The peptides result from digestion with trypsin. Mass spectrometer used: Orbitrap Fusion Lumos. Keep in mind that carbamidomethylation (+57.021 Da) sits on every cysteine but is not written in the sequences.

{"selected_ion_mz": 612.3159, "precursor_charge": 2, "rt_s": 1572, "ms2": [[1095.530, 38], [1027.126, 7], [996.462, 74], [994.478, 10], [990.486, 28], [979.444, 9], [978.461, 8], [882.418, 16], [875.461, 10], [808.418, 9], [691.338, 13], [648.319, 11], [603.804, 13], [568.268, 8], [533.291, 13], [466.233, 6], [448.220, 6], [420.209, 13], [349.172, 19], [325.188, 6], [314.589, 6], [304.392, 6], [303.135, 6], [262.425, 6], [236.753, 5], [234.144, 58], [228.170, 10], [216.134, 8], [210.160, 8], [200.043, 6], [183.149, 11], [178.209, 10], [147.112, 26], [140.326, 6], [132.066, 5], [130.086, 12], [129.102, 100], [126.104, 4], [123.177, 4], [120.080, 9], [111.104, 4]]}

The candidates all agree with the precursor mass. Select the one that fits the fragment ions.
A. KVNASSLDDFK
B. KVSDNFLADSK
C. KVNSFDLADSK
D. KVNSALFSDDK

Answer: C
Matches (b and y ions) = 5 for A, 11 for B, 13 for C and 5 for D.

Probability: 99%
Peak labels: 147.112 y_1 | 234.144 y_2 | 349.172 y_3 | 420.209 y_4 | 533.291 y_5 | 648.319 y_6 | 882.418 y_8 | 996.462 y_9 | 1095.530 y_10 | 228.170 b_2 | 691.338 b_6 | 875.461 b_8 | 990.486 b_9 | 129.102 y_1-H2O | 130.086 y_1-NH3 | 216.134 y_2-H2O | 210.160 b_2-H2O | 325.188 b_3-NH3 | 603.804 p-NH3 2+ | 448.220 VNSF internal | 120.080 imm. F